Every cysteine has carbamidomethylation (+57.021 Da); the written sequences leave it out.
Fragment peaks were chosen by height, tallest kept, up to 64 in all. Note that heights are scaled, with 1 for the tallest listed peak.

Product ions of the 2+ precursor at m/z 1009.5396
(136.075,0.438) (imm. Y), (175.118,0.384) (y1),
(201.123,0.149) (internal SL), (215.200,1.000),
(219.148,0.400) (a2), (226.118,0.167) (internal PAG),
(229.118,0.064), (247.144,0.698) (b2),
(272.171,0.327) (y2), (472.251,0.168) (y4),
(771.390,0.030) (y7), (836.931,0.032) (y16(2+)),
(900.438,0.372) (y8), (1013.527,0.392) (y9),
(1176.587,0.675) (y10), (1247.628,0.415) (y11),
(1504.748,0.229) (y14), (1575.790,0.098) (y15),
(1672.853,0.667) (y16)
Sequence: VFVPAGSLAYIELGEAEPR (99%)
Calculated monoisotopic mass: 2017.0520 Da
Cleavages seen: 12 of 18
Neutral mass: 2017.065 Da

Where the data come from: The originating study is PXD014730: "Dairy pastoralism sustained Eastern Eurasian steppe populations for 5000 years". Ancient dental calculus from individuals at archaeological sites in the Eastern Eurasian steppe was analysed by shotgun proteomics to detect dietary milk proteins. The aim was to date the onset of ruminant and horse dairying across about 5000 years. Experimental condition: organism: Homo sapiens (ancient); material: dental calculus; extract: demineralized, SP3 protein extraction. The peptides result from digestion with trypsin. The instrument used was Q Exactive.